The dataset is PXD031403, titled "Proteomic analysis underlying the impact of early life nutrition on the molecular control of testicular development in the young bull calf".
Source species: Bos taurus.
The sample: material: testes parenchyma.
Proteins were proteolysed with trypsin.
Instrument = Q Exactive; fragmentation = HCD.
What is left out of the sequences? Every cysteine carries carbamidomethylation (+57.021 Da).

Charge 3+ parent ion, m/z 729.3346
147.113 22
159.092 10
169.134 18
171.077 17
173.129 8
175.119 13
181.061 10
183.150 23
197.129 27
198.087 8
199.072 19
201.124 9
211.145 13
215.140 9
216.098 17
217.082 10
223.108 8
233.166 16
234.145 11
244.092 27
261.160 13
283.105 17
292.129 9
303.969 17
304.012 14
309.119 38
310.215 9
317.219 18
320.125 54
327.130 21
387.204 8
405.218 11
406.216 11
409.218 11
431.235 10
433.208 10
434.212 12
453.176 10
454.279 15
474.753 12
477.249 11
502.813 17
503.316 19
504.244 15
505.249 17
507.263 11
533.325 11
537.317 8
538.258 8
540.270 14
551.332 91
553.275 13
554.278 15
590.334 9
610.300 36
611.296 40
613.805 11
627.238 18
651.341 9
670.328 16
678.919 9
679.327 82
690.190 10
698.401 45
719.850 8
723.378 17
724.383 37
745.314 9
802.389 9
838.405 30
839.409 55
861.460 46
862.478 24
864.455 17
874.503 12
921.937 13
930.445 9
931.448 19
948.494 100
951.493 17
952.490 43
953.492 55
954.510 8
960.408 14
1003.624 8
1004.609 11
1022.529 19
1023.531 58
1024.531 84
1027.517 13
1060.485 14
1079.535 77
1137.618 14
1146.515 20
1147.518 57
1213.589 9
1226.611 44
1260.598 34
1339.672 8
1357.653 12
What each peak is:
- y1, 147.11
- y3, 317.22
- y4, 454.28
- y5, 551.33
- y6, 698.40
- y7, 861.46
- y7^2, 431.24
- y8, 948.49
- y8^2, 474.75
- y9, 1079.54
- y9^2, 540.27
- y10, 1226.61
- y10^2, 613.81
- y11, 1339.67
- b2, 217.08
- b2-H2O, 199.07
- b3-H2O, 327.13
- b6-H2O, 627.24
Proposed sequence: ESQGNESDLFMSYFPHGLK (99%)
Mods: none; Monoisotopic mass: 2184.9786 Da; Precursor error: +1.5 ppm; Share of listed intensity explained: 27%; Bonds covered: 11 of 18; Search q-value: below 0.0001; Source protein: Macrophage-capping protein (CAPG, Q865V6); Position in protein: 97-115; Measured neutral mass: 2184.982 Da
Probable co-eluting peptide: GDFIALDLGGSSFR, 2+, precursor 727.87. Ions: y1 175.12, b3 320.13, y3 409.22, b4 433.21, b5 504.24, y5 553.28, y7 723.38, y8 838.41, y9 951.49, y10 1022.53